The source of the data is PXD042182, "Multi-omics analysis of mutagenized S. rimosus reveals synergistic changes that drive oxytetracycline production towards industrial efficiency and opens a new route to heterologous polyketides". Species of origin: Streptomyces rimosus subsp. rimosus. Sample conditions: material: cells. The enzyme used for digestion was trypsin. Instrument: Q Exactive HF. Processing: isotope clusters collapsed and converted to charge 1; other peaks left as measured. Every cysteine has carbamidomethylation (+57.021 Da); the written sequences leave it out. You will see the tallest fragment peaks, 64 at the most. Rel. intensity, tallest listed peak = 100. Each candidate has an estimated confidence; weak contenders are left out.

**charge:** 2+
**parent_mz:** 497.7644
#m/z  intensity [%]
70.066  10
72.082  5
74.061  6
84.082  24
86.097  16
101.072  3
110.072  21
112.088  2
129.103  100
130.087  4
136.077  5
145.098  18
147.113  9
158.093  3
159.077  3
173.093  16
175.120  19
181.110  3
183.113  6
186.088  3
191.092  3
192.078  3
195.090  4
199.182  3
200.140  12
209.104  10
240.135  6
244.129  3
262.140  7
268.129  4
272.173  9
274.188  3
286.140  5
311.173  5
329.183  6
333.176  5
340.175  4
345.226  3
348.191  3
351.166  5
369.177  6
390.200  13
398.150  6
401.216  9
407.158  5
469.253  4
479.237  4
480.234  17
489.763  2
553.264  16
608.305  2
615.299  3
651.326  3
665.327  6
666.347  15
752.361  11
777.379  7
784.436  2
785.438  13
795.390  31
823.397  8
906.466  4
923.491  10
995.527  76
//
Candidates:
#1 AKELYGADK, 99%
Bonds covered: 8 of 8
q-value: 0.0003
Protein's organism: Streptomyces rimosus
Precursor neutral mass: 993.514 Da
Fragment annotation:
129.10 y1-H2O
795.39 y7
84.08 imm K-NH3
553.26 y5
86.10 imm L/I
666.35 y6
390.20 y4
200.14 b2
923.49 y8
147.11 y1
777.38 y7-H2O
262.14 y2
183.11 b2-NH3
329.18 b3
136.08 imm Y
311.17 b3-H2O
333.18 y3
407.16 int. YGAD
130.09 y1-NH3
906.47 y8-NH3
268.13 y5-H2O²⁺
244.13 y2-H2O